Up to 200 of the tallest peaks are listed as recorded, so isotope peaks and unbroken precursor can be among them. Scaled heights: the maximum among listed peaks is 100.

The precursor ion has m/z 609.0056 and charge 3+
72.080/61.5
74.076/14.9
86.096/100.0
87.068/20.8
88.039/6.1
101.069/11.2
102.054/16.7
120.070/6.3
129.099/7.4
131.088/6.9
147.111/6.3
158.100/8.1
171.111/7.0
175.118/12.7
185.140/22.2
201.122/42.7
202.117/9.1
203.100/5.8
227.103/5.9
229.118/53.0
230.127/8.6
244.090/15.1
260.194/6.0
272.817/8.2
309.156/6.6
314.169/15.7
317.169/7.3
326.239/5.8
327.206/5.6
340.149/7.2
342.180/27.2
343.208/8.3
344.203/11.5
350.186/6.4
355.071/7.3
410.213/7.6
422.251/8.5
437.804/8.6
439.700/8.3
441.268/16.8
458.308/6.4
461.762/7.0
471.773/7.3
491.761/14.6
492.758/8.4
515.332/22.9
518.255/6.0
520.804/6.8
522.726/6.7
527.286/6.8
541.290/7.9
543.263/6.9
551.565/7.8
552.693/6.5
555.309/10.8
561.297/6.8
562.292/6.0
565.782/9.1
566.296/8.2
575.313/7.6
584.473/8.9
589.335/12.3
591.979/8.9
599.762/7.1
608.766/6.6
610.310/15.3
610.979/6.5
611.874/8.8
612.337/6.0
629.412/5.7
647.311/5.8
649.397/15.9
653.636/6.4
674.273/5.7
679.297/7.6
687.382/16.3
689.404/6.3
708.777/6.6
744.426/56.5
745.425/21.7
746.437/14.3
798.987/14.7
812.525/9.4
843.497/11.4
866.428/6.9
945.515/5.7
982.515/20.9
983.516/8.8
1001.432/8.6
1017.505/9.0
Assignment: DLLVNLANEVGLQDAIK [99%]
PTMs: none
Chemical formula: C80H137N21O27
Monoisotopic mass: 1823.9993 Da
Error: -2.4 ppm
Matched intensity: 41%
Bonds covered: 8 of 16
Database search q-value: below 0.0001
Neutral mass: 1823.995 Da
Ions assigned: 72.08 -> immonium V, 86.10 -> immonium L/I, 88.04 -> a1, 101.07 -> immonium Q, 102.05 -> immonium E, 147.11 -> y1, 201.12 -> a2, 229.12 -> b2, 260.19 -> y2, 344.20 -> y6²⁺, 422.25 -> y8²⁺, 441.27 -> b4, 555.31 -> b5, 744.43 -> y7, 745.43 -> y7+i, 843.50 -> y8, 982.52 -> b9, 983.52 -> b9+i

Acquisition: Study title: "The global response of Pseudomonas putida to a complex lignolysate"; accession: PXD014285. Sampled organism(s): Pseudomonas putida KT2440. Sample details: strain: KT2440; material: cell pellet; time: 10 hours. Proteins were proteolysed with trypsin. Instrument for these spectra: 6550 iFunnel Q-TOF LC/MS.